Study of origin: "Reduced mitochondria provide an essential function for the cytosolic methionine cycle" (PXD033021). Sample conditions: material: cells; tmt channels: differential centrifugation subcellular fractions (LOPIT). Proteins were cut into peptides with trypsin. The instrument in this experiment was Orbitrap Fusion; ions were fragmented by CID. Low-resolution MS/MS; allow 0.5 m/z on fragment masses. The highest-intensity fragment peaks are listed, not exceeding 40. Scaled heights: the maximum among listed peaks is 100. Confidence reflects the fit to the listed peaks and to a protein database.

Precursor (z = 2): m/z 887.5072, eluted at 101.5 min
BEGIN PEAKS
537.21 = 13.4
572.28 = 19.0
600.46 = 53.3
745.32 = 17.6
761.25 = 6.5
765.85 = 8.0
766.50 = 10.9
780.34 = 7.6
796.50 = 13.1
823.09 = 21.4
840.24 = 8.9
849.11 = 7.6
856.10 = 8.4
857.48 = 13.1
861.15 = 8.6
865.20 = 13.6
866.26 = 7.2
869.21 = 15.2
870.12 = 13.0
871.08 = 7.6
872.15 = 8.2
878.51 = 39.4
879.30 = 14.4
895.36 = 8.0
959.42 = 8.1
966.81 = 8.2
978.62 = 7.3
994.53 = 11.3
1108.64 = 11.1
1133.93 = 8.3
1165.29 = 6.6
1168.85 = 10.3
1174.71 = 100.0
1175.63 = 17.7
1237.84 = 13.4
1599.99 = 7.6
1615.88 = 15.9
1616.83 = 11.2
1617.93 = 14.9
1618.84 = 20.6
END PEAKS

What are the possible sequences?
(ac)-SLK(tmt)PVVVNESFQR - high, 99%

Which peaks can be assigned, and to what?
537.21 y4
780.34 y6
978.62 y8
1174.71 y10
766.50 y11 2+
823.09 y12 2+
600.46 b3
796.50 b5
895.36 b6
994.53 b7
1108.64 b8
1237.84 b9
1599.99 b12
572.28 a3
878.51 parent-H2O 2+
1175.63 y10 13C